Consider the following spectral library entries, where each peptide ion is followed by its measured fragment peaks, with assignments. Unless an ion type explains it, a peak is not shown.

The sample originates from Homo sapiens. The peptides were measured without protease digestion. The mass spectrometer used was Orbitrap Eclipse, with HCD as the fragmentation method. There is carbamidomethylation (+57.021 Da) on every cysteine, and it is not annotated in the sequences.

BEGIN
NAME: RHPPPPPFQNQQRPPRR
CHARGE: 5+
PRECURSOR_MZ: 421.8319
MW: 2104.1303
peak_mz	Relative	label
175.1182	29	y1+
196.1122	17	b3++
244.6393	28	b4++
277.1404	13	b2-NH3+
293.1649	25	b5++
294.1680	100	b2+
391.2211	32	b3+
475.2633	43	y11+++
507.6140	50	y12+++
539.9623	15	y13+++
581.8232	17	y9-NH3++
590.3286	16	y9++
663.8632	19	y10++
703.8763	17	y11-NH3++
712.3907	33	y11++
760.9178	13	y12++
END
Posterior probability: 0.99